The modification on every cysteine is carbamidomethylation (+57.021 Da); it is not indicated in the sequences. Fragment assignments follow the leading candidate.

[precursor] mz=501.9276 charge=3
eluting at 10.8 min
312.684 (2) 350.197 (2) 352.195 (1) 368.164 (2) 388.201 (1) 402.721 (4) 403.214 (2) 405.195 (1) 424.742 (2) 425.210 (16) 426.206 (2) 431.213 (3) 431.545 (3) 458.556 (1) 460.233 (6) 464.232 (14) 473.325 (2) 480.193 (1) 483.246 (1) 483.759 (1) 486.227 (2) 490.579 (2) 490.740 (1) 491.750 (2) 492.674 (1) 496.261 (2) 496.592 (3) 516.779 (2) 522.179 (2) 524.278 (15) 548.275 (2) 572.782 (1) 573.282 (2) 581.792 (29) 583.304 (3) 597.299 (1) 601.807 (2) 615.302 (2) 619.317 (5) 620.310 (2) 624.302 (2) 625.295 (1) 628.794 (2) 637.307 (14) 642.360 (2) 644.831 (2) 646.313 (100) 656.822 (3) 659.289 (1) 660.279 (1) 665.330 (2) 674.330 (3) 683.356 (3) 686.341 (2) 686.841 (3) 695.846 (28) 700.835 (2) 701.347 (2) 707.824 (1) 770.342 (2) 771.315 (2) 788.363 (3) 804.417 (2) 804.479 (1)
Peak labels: {"y6^2+": 352.195, "y7^2+": 402.721, "y11^3+": 431.213, "y11^3+ isotope": 431.545, "y8^2+": 460.233, "y12^3+": 464.232, "y9^2+": 524.278, "y10-H2O^2+": 572.782, "y10-NH3^2+": 573.282, "y10^2+": 581.792, "y11-H2O^2+": 637.307, "y11^2+": 646.313, "b12-NH3^2+": 656.822, "b12^2+": 665.330, "y12-H2O^2+": 686.841, "y12^2+": 695.846}
Ranking:
- LVEDKDTAETARR - 99%
Modifications: none | Theoretical neutral mass: 1502.7689 Da | Precursor error: -5.3 ppm | Cleavages seen: 8 of 12 | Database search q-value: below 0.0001 | Residues whose order the peaks leave open: A8-R12

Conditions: The sample analysed here came from Flavobacterium sp. F52. Experimental condition: material: whole cells; medium: minimal A medium with glucose. Proteins were digested with trypsin. The instrument was Orbitrap Fusion.